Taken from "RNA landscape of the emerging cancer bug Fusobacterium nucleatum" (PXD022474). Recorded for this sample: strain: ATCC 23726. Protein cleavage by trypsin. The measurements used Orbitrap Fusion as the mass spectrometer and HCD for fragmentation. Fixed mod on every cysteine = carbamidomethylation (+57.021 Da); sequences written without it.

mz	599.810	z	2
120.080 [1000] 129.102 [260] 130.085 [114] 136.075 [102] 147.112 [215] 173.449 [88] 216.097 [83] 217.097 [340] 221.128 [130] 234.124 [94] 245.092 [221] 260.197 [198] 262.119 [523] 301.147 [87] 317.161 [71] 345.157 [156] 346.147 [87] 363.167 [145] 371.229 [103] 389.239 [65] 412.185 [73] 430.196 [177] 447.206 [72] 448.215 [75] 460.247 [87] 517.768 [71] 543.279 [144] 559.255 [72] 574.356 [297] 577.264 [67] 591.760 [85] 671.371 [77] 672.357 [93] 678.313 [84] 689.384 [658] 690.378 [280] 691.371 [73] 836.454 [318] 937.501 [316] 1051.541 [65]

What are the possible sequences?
{"FNTFN[Deamidated]GKEIK": "98%"}

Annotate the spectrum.
147.11 y1 +K, 260.20 y2 +I, 389.24 y3 +E, 574.36 y5 +GK, 689.38 y6 +N[Deamidated], 836.45 y7 +F, 937.50 y8 +T, 1051.54 y9 +N, 262.12 b2 +FN, 363.17 b3 +T, 129.10 y1-H2O, 130.09 y1-NH3, 371.23 y3-H2O, 671.37 y6-H2O, 672.36 y6-NH3, 460.25 y8-H2O++, 245.09 b2-NH3, 345.16 b3-H2O, 234.12 a2, 216.10 int NT, 430.20 int N[Deamidated]GKE, 120.08 Imm-F

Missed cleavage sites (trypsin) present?
Yes, 1: after K7.